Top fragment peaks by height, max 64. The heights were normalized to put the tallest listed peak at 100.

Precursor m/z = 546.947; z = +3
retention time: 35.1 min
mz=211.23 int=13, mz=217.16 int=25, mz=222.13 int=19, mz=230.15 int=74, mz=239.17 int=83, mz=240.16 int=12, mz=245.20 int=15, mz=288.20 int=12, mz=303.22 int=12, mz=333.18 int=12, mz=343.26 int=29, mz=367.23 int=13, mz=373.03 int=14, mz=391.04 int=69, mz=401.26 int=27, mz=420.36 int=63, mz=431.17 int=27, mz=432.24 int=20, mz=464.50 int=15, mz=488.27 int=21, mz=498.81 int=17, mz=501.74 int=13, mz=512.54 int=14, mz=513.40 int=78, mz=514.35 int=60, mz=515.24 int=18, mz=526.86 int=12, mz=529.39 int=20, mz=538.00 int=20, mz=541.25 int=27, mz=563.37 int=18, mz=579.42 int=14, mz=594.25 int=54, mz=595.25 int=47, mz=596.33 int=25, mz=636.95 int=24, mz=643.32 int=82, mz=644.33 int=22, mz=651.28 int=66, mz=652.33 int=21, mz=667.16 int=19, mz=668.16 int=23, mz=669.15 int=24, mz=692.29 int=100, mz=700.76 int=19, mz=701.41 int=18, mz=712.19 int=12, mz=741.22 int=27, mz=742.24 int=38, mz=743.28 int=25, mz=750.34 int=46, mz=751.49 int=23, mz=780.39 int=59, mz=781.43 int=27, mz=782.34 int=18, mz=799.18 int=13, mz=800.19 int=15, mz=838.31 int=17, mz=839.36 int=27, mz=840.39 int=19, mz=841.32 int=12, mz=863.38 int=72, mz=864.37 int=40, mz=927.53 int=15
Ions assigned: 288.20 = y2 | 401.26 = y3 | 643.32 = y5 | 780.39 = y6 | 391.04 = y6++ | 927.53 = y7 | 464.50 = y7++ | 579.42 = y9++ | 636.95 = y10++ | 700.76 = y11++ | 513.40 = y12+++ | 239.17 = b2 | 367.23 = b3 | 712.19 = b6 | 498.81 = b8++ | 563.37 = b9++ | 541.25 = prec-H2O+++ | 644.33 = y5 13C | 781.43 = y6 13C
Sequence: THQDETFHELLIR
Posterior probability: 99%
Chemical formula: C72H111N21O23
Monoisotopic mass: 1637.8162 Da
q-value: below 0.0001
Source protein: Plipastatin synthase subunit E (ppsE, O31827)
Protein positions: 316-328
Organism: Bacillus subtilis
Measured neutral mass: 1637.819 Da
Order not fixed by the main ion series: E5-T6, I12-R13

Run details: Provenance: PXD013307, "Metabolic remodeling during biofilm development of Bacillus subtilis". The sample analysed here came from Bacillus subtilis subsp. subtilis NCIB 3610 = ATCC 6051 = DSM 10. The sample: strain: NCIB 3610; material: pellicle biofilm cells; time: 28 h. The peptides result from digestion with trypsin. Method used for fragmentation: HCD. MS2 resolution: low (0.5 m/z tolerance).